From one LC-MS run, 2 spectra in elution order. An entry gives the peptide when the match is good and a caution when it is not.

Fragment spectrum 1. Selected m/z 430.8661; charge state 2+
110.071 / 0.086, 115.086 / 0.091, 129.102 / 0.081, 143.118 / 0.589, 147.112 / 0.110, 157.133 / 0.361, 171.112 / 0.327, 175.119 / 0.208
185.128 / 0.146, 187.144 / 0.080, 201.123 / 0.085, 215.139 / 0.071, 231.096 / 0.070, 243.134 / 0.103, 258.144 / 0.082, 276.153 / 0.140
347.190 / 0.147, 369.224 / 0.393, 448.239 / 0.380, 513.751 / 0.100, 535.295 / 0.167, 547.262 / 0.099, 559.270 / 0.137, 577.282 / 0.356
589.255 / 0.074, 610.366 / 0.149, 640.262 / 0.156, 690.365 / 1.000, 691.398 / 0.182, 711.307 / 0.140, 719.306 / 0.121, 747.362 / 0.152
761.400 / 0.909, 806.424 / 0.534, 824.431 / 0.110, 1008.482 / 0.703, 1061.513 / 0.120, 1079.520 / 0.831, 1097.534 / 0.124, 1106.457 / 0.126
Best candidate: unknown

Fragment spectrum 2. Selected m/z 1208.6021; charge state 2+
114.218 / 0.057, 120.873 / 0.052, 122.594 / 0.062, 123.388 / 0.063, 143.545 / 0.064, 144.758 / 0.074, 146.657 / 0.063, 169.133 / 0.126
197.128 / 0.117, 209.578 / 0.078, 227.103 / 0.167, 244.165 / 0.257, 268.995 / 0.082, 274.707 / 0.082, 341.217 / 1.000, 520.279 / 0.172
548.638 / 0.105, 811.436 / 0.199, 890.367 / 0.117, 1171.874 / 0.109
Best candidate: VPPPLPDPSSIC(cam)MVDPEMLPPK
Match confidence: about even
Fragment annotation: 341.217 y3, 244.165 y2, 811.436 y7, 520.279 int PPLPD, 227.103 int PE, 169.133 a2, 197.128 b2

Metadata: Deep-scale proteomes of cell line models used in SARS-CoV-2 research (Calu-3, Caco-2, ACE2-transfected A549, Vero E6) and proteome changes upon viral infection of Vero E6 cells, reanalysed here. Proteolysis was carried out with trypsin. The data come from Orbitrap Fusion Lumos.